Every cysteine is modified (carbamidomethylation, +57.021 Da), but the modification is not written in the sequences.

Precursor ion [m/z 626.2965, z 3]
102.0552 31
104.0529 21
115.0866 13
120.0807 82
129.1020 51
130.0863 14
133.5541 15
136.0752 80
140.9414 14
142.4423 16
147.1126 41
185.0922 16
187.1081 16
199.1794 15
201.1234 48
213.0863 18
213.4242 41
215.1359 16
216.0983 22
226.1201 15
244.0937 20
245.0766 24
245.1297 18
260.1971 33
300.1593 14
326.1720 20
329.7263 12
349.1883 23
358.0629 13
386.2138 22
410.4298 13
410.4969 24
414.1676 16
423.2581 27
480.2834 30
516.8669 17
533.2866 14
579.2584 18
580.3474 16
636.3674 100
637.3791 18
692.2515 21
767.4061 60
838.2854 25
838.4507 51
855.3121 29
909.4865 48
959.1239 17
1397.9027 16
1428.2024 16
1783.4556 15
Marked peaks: y1 at 147.11, y2 at 260.20, y3 at 423.26, y4 at 480.28, y6 at 636.37, y7 at 767.41, y8 at 838.45, y9 at 909.49, b2 at 244.09, b6 at 692.25, b7 at 855.31, y1-H2O at 129.10, y1-NH3 at 130.09, b7-NH3 at 838.29, a2 at 216.10, internal-DE at 245.08, immonium E at 102.06, immonium M at 104.05, immonium F at 120.08, immonium Y at 136.08
Likeliest peptide: NEGFDEYLAAMGVGYIK
Match confidence: 99%
Calculated mass: 1875.8713 Da
Mass error: -1.9 ppm
Intensity explained: 59%
Protein: Cytosolic fatty-acid binding proteins domain-containing protein (DPMN_011086, A0A9D4S5P8)
Position in protein: 19-35
Stretches of unproven order: N1-E2, G3-E6, G12-V13

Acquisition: Species: Dreissena rostriformis bugensis. Sample details: material: digestive gland. The peptides come from proteins digested with trypsin. Instrument used: Q Exactive HF-X.